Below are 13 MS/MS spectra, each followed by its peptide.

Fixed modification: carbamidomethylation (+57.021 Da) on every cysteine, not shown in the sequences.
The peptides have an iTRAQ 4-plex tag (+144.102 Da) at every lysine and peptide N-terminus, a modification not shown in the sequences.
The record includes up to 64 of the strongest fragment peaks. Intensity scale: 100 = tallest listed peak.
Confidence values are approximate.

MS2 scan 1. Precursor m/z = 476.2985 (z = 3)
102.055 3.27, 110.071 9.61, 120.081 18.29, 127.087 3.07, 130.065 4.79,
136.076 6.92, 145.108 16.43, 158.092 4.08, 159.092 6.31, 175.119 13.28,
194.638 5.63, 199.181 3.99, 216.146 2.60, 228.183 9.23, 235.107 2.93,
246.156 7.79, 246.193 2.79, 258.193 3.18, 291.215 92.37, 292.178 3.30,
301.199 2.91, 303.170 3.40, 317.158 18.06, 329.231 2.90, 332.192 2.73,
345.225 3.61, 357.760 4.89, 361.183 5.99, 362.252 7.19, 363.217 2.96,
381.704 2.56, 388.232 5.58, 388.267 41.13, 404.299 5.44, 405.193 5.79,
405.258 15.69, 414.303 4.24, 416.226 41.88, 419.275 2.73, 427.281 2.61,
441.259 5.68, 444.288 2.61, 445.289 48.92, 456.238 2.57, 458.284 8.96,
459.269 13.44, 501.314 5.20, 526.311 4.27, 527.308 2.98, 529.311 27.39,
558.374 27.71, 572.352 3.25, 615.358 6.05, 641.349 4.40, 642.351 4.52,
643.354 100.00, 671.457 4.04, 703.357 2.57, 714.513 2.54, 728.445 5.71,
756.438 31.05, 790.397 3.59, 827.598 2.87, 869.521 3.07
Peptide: GDVINILLGPK
ID confidence: 99%
PTMs: only the fixed ones; Monoisotopic mass: 1425.8799 Da; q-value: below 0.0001; Species: Mus musculus
Assignments:
145.11  intact tag
194.64  y2^2+
291.22  y1
317.16  b2
388.23  a3
388.27  y2
416.23  b3
427.28  y3-H2O
445.29  y3
501.31  a4
529.31  b4
558.37  y4
615.36  a5
643.35  b5
671.46  y5
728.45  a6
756.44  b6
869.52  b7

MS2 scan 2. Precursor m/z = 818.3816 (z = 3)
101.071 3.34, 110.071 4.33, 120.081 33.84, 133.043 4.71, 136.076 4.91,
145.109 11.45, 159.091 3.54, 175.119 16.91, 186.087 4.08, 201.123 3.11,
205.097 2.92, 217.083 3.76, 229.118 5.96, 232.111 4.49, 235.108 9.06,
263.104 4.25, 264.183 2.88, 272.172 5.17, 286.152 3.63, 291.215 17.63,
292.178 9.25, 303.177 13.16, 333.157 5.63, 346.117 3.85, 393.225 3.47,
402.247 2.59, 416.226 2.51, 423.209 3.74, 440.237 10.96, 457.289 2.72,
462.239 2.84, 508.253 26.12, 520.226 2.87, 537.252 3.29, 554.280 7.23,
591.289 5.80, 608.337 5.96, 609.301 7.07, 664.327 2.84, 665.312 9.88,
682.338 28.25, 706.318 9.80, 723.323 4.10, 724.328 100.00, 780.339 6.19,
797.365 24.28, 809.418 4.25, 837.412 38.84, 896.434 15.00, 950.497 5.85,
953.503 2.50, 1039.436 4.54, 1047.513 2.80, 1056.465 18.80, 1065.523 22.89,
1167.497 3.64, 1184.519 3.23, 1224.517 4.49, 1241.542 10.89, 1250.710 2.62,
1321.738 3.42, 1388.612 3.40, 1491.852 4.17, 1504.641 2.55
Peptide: FTDTDLLDFGQCVDQNHQR
ID confidence: 99%
PTMs: only the fixed ones; Monoisotopic mass: 2452.1199 Da; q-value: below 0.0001; Species: Mus musculus
Assignments:
101.07  imm. Q
110.07  imm. H
120.08  imm. F
133.04  imm. C(cam)
145.11  intact tag
175.12  y1
186.09  int(GQ)
201.12  int(DL-CO)
205.10  int(FG)
217.08  int(TD)
229.12  int(DL)
235.11  int(DF-CO)
263.10  int(DF)
264.18  a1
286.15  y2-NH3
292.18  b1
303.18  y2
333.16  y5-NH3^2+
346.12  int(GQC)
393.23  b2
423.21  y3-NH3
440.24  y3
508.25  b3
520.23  y8-NH3^2+
537.25  y4-NH3
554.28  y4
591.29  b4-H2O
609.30  b4
665.31  y5-NH3
682.34  y5
706.32  b5-H2O
724.33  b5
780.34  y6-NH3
797.37  y6
809.42  a6
837.41  b6
896.43  y7
950.50  b7
1039.44  y8-NH3
1047.51  b8-H2O
1056.47  y8
1065.52  b8
1167.50  y9-NH3
1184.52  y9
1224.52  y10-NH3
1241.54  y10
1388.61  y11

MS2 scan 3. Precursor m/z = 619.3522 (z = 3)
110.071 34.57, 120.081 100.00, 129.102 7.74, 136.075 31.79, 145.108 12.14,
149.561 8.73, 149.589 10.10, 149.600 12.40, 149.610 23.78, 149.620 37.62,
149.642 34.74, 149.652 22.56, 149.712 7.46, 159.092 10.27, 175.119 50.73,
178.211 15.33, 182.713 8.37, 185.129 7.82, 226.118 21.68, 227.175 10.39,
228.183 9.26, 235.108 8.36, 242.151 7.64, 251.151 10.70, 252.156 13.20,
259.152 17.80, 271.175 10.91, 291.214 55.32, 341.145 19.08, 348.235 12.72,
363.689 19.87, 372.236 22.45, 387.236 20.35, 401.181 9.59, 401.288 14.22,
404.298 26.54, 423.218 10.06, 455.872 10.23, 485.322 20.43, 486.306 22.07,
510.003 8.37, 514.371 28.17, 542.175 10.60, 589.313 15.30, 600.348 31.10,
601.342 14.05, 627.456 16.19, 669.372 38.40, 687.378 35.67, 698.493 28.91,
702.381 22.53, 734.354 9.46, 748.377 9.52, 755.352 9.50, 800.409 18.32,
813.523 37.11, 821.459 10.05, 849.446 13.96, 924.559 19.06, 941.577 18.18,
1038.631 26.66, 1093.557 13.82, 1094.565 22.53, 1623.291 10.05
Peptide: NLLDSMPQDAIILLR
ID confidence: 99%
PTMs: only the fixed ones; Monoisotopic mass: 1855.0359 Da; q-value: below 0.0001; Species: Mus musculus
Assignments:
145.11  intact tag
175.12  y1
259.15  b1
271.18  y2-NH3
341.15  int(PQD)
372.24  b2
401.29  y3
485.32  b3
514.37  y4
600.35  b4
627.46  y5
669.37  b5-H2O
687.38  b5
698.49  y6
800.41  b6-H2O
813.52  y7
924.56  y8-NH3
941.58  y8
1038.63  y9

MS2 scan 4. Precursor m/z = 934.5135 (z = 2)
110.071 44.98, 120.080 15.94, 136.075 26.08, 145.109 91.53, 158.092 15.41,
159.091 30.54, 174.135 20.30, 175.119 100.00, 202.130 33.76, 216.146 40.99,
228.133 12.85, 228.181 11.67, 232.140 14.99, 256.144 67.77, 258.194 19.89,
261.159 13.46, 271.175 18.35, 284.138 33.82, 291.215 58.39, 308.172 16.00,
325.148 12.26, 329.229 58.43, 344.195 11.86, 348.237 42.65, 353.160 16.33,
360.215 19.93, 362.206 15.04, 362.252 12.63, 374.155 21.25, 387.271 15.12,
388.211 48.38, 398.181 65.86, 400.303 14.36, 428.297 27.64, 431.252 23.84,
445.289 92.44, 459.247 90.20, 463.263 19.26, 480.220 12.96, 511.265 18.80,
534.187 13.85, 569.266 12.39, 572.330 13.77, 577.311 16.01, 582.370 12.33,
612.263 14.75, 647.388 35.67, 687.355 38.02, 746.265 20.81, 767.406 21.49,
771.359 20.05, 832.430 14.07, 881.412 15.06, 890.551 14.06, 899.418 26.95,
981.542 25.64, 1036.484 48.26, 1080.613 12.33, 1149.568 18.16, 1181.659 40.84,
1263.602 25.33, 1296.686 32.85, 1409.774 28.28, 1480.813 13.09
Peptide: GWALDTVTIHNEVLR
ID confidence: 99%
PTMs: only the fixed ones; Monoisotopic mass: 1867.0074 Da; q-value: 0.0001; Species: Mus musculus
Assignments:
110.07  imm. H
145.11  intact tag
158.09  y1-NH3
159.09  imm. W
174.14  a1
175.12  y1
202.13  b1
271.18  y2-NH3
360.22  a2
387.27  y3
388.21  b2
431.25  a3
459.25  b3
480.22  int(HNEV)
572.33  b4
687.36  b5
767.41  y6
981.54  y8
1080.61  y9
1181.66  y10
1296.69  y11
1409.77  y12
1480.81  y13

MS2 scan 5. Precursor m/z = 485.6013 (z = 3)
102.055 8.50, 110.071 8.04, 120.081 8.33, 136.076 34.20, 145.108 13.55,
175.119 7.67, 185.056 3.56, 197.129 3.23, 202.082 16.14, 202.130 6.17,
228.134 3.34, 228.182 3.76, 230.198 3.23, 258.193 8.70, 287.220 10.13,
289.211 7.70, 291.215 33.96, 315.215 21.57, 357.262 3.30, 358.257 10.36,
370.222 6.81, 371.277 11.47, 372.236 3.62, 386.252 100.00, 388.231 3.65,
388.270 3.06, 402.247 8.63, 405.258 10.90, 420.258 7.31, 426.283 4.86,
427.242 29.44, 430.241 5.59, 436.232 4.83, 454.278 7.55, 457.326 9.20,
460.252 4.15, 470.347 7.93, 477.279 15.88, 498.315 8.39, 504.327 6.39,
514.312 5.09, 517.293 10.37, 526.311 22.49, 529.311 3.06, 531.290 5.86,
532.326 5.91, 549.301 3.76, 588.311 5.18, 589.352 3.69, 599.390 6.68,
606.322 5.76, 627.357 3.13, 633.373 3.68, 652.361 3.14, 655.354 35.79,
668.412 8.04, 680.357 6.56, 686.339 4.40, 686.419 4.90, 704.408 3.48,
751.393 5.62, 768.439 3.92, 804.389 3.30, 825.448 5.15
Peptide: VLCYAAEVNK
ID confidence: 99%
PTMs: only the fixed ones; Monoisotopic mass: 1453.7843 Da; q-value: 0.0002; Species: Mus musculus
Assignments:
102.06  imm. E
136.08  imm. Y
145.11  intact tag
291.22  y1
357.26  b2
405.26  y2
504.33  y3
517.29  b3
633.37  y4
652.36  a4
680.36  b4
704.41  y5
751.39  b5
Likely co-fragmented peptide: LIVESYEGEK (3+), giving b2 371.28, y2 420.26, b3 470.35, y3 477.28, b4 599.39, y4 606.32, b5 686.42

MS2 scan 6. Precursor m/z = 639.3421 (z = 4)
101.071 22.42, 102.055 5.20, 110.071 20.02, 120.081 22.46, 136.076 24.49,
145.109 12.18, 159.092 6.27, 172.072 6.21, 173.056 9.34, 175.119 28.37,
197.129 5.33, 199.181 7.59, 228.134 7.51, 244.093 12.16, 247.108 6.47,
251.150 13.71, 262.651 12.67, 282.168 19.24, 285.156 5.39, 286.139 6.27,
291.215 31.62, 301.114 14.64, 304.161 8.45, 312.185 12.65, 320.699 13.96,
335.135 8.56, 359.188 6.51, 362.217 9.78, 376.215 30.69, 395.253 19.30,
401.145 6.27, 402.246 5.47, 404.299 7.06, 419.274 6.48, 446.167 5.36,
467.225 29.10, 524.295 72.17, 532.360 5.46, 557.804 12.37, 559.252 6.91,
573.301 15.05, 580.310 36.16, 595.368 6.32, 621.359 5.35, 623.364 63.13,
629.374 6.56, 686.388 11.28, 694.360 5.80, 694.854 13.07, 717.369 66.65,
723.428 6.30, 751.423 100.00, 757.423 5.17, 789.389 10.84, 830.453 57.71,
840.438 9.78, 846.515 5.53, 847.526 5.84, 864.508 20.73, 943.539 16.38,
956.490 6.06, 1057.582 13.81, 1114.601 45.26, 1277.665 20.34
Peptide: HIEVQILGDQYGNILHLYER
ID confidence: 99%
PTMs: only the fixed ones; Monoisotopic mass: 2553.3462 Da; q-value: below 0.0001
Assignments:
101.07  imm. Q
102.06  imm. E
110.07  imm. H
136.08  imm. Y
145.11  intact tag
172.07  int(GN)
173.06  int(GD)
175.12  y1
228.13  int(VQ)
244.09  int(DQ)
251.15  int(LH)
262.65  b3^2+
282.17  b1
285.16  int(GNI)
286.14  int(LGD)
301.11  int(GDQ)
304.16  y2
312.19  b4^2+
335.14  int(YGN)
359.19  y5^2+
376.22  b5^2+
395.25  b2
467.23  y3
524.30  b3
557.80  y9^2+
580.31  y4
595.37  a4
623.36  b4
694.36  y11-H2O^2+
694.85  y11-NH3^2+
717.37  y5
723.43  a5
751.42  b5
789.39  y13^2+
830.45  y6
864.51  b6
943.54  y7
1057.58  y8
1114.60  y9
1277.67  y10

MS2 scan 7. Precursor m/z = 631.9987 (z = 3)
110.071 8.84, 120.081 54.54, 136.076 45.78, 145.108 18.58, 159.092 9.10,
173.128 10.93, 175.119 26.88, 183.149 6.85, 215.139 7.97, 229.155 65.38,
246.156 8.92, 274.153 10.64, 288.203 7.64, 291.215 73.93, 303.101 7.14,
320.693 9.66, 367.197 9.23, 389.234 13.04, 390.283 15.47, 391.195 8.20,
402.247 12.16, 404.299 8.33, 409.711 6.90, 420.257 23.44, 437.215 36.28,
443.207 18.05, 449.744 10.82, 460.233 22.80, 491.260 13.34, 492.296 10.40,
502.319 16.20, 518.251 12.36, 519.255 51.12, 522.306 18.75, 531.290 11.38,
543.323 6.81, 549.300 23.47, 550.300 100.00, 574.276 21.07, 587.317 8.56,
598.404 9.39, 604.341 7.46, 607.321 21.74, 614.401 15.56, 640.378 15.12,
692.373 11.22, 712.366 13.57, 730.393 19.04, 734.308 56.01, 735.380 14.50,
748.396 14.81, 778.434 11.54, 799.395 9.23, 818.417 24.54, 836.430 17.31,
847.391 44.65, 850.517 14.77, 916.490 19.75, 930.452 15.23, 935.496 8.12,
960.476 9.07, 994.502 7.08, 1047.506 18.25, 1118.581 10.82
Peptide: EYIPTVSILCNPGMR
ID confidence: 90%
PTMs: only the fixed ones; Monoisotopic mass: 1892.9610 Da; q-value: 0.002; Species: Mus musculus
Assignments:
136.08  imm. Y
145.11  intact tag
175.12  y1
246.16  a1
274.15  b1
437.22  b2
443.21  y4-NH3
460.23  y4
522.31  a3
550.30  b3
574.28  y5
730.39  b5-H2O
734.31  y6
748.40  b5
847.39  y7
916.49  b7-H2O
960.48  y8
1047.51  y9

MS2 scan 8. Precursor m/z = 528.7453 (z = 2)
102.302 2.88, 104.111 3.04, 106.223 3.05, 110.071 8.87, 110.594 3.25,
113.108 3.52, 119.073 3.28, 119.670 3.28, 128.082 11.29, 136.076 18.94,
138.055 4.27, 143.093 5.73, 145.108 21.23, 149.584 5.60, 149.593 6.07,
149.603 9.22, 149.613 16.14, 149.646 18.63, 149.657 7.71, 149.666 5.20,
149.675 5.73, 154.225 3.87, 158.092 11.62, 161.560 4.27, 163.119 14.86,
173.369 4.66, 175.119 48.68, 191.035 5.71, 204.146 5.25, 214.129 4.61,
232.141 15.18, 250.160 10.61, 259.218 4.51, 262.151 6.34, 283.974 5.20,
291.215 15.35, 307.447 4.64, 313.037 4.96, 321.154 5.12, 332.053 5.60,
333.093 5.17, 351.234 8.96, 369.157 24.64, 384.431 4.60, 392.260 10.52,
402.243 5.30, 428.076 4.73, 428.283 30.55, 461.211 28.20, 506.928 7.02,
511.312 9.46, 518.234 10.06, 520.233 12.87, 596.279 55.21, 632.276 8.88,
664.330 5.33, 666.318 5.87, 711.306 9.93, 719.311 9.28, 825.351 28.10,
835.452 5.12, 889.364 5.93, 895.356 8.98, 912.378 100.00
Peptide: SNDGNSYR
ID confidence: 99%
PTMs: only the fixed ones; Monoisotopic mass: 1055.4754 Da; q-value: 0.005; Species: Mus musculus
Assignments:
136.08  imm. Y
145.11  intact tag
158.09  y1-NH3
175.12  y1
204.15  a1
232.14  b1
321.15  y2-NH3
461.21  b3
518.23  b4
520.23  parent-NH3^2+
596.28  y5
632.28  b5
711.31  y6
719.31  b6
825.35  y7

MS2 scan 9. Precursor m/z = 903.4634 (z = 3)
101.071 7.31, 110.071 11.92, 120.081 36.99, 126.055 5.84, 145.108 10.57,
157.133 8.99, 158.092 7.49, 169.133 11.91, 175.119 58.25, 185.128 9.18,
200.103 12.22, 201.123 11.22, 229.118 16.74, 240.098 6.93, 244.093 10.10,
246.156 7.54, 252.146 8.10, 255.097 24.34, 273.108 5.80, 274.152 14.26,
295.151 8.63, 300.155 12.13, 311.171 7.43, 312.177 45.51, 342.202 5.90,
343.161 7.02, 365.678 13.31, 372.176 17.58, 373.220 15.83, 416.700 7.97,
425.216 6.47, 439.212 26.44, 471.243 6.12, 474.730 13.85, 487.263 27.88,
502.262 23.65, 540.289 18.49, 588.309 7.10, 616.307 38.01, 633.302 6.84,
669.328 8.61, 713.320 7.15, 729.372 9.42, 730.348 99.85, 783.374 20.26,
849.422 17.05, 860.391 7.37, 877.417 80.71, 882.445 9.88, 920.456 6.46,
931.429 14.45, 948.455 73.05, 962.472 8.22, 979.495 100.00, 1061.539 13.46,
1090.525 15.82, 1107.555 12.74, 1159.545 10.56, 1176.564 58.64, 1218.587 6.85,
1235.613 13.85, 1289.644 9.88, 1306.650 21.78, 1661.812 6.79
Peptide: EVNENFAIDLIAQQPVNEVEHR
ID confidence: 99%
PTMs: only the fixed ones; Monoisotopic mass: 2707.3687 Da; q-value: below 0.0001; Species: Mus musculus
Assignments:
101.07  imm. Q
110.07  imm. H
120.08  imm. F
145.11  intact tag
157.13  int(AI-CO)
158.09  y1-NH3
175.12  y1
185.13  int(AI)
200.10  int(AQ)
201.12  int(ID-CO)
229.12  int(ID)
244.09  int(NE)
246.16  a1
274.15  b1
295.15  y2-NH3
300.16  int(AID)
311.17  int(PVN)
312.18  y2
342.20  int(IDL)
343.16  int(VNE)
373.22  b2
425.22  int(AQQP)
487.26  b3
540.29  y4
588.31  a4
616.31  b4
669.33  y5
713.32  b5-NH3
730.35  b5
783.37  y6
849.42  a6
860.39  b6-NH3
877.42  b6
882.45  y7
920.46  a7
931.43  b7-NH3
948.46  b7
962.47  y8-NH3
979.50  y8
1061.54  b8
1090.53  y9-NH3
1107.56  y9
1159.55  b9-NH3
1176.56  b9
1218.59  y10-NH3
1235.61  y10
1289.64  b10
1306.65  y11

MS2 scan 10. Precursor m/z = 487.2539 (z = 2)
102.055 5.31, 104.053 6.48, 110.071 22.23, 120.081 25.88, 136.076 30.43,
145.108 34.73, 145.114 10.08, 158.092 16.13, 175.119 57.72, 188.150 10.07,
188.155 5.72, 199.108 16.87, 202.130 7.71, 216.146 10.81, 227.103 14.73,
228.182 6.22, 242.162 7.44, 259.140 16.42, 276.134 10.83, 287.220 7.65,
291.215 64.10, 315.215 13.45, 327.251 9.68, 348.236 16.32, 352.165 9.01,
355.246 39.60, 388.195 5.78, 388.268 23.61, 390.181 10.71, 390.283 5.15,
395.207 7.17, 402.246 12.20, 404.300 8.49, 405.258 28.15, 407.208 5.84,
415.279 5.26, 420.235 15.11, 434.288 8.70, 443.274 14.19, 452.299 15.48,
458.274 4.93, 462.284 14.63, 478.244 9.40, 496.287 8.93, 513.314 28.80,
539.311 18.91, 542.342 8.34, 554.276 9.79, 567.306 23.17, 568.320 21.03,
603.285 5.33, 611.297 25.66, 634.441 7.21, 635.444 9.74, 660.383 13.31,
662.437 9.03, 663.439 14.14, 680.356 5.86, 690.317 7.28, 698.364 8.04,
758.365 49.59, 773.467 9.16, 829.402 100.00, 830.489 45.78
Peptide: AFGFMTR
ID confidence: 99%
PTMs: only the fixed ones; Monoisotopic mass: 972.4973 Da; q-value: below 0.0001; Species: Mus musculus
Assignments:
104.05  imm. M
120.08  imm. F
145.11  intact tag
158.09  y1-NH3
175.12  y1
188.15  a1
216.15  b1
259.14  y2-NH3
352.17  int(FGF)
390.18  y3-NH3
407.21  y3
420.24  b3
539.31  a4
554.28  y4
567.31  b4
611.30  y5
758.37  y6

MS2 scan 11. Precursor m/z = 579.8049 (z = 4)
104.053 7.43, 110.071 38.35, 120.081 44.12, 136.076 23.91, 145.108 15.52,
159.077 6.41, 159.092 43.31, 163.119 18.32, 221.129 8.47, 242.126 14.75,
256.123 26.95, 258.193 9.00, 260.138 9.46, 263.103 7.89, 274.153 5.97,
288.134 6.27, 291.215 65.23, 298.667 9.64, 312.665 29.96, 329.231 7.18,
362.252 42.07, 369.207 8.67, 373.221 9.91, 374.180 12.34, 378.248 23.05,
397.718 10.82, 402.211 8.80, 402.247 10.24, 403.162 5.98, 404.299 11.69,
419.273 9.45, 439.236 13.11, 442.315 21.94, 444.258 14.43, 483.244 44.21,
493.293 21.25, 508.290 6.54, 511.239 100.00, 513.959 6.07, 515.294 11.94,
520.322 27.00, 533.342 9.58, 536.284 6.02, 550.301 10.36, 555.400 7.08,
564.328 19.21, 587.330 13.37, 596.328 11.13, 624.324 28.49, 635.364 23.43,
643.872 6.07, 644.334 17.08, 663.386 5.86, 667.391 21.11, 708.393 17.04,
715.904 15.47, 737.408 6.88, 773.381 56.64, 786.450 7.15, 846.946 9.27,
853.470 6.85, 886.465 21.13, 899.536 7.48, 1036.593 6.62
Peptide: ALLQSEIHHLEYNMMAK
ID confidence: 99%
PTMs: only the fixed ones; Monoisotopic mass: 2315.2010 Da; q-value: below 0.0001; Species: Mus musculus
Assignments:
104.05  imm. M
110.07  imm. H
136.08  imm. Y
145.11  intact tag
291.22  y1
329.23  b2
362.25  y2
442.32  b3
493.29  y3
587.33  b9^2+
635.36  b10-NH3^2+
643.87  b10^2+
708.39  b11^2+
786.45  b6
846.95  b13^2+
899.54  b7
1036.59  b8

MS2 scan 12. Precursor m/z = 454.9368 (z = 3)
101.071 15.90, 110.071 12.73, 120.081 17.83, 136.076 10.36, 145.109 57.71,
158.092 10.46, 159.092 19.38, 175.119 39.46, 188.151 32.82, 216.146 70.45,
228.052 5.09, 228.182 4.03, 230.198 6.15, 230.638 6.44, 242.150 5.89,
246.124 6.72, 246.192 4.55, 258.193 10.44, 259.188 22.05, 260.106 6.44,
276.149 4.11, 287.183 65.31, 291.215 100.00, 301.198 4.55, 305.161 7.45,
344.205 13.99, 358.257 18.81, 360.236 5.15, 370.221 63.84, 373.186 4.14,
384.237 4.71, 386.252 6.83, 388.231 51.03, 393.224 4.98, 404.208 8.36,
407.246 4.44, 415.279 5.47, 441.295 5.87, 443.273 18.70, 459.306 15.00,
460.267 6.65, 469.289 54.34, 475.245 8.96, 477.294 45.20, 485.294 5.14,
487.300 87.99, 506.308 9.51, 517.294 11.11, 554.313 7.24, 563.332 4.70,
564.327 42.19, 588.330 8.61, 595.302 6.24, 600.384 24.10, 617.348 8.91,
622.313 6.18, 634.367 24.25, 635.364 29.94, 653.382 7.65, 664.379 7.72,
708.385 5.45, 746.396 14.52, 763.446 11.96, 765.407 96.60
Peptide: AATVIQASWK
ID confidence: 99%
PTMs: only the fixed ones; Monoisotopic mass: 1361.7911 Da; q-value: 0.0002; Species: Mus musculus
Assignments:
101.07  imm. Q
145.11  intact tag
159.09  imm. W
188.15  a1
216.15  b1
230.64  y2-NH3^2+
242.15  int(IQ)
259.19  a2
287.18  b2
291.22  y1
360.24  a3
370.22  b3-H2O
388.23  b3
459.31  a4
460.27  y2-NH3
469.29  b4-H2O
477.29  y2
487.30  b4
564.33  y3
600.38  b5
617.35  y4-H2O
635.36  y4
746.40  y5-NH3

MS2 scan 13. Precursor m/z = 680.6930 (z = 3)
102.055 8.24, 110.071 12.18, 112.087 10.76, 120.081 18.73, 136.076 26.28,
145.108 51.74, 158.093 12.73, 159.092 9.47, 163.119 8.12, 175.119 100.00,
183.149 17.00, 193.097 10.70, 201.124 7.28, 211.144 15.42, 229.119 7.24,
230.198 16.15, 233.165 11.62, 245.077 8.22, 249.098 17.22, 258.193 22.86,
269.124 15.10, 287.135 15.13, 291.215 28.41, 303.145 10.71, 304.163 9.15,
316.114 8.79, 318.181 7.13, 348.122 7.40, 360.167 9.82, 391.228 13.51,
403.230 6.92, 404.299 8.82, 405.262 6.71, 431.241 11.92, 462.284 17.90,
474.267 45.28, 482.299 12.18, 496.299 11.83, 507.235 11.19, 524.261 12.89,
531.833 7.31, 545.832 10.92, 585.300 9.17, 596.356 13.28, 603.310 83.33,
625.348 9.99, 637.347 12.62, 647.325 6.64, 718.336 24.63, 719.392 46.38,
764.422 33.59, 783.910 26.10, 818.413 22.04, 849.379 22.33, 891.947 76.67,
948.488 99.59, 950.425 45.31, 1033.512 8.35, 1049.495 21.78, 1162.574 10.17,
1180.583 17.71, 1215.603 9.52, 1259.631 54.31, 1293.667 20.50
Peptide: LFGYRPLVTMDEAVER
ID confidence: 99%
PTMs: only the fixed ones; Monoisotopic mass: 2039.0632 Da; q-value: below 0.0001; Species: Mus musculus
Assignments:
102.06  imm. E
112.09  imm. R-NH3
120.08  imm. F
136.08  imm. Y
145.11  intact tag
158.09  y1-NH3
175.12  y1
183.15  int(PL-CO)
201.12  int(VT)
211.14  int(PL)
229.12  int(VE)
230.20  a1
245.08  int(DE)
258.19  b1
287.14  y2-NH3
304.16  y2
316.11  int(DEA)
348.12  int(TMD)
391.23  b5^2+
403.23  y3
405.26  b2
431.24  b6-NH3^2+
462.28  b3
474.27  y4
496.30  b7^2+
524.26  int(FGYR)
545.83  b8^2+
585.30  y5-H2O
596.36  b9^2+
603.31  y5
625.35  b4
718.34  y6
719.39  b11^2+
764.42  b5-NH3
783.91  b12^2+
818.41  y14^2+
849.38  y7
891.95  y15^2+
950.43  y8
1049.50  y9
1162.57  y10
1259.63  y11

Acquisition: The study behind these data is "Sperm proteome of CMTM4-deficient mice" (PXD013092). Sample: Mus musculus. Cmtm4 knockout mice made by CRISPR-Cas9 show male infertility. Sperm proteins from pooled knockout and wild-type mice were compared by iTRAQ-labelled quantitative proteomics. The peptides come from proteins digested with trypsin. The instrument used was Q Exactive.